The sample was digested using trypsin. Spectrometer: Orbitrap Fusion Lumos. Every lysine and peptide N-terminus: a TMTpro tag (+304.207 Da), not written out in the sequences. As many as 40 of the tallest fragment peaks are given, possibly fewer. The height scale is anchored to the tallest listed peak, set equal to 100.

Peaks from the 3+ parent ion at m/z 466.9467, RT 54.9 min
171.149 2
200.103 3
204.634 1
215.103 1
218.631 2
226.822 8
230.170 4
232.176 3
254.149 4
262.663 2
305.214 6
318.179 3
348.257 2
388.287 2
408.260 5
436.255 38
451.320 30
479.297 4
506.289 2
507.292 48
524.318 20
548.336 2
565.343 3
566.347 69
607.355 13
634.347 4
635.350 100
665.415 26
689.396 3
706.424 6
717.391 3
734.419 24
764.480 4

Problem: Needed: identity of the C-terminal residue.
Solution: Lysine, i.e. K.

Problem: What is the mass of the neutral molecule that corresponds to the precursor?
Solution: Computed: 1397.818 Da. Method: (m/z − 1.00728) × 3.

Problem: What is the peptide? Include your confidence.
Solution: MAQVVDK, confident

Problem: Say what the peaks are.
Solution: 200.103 (int. AQ) | 215.103 (int. VD) | 305.214 (intact tag) | 408.260 (a1) | 436.255 (b1) | 451.320 (y1) | 479.297 (a2) | 507.292 (b2) | 548.336 (y2-H2O) | 566.347 (y2) | 607.355 (a3) | 635.350 (b3) | 665.415 (y3) | 706.424 (a4) | 717.391 (b4-NH3) | 734.419 (b4) | 764.480 (y4)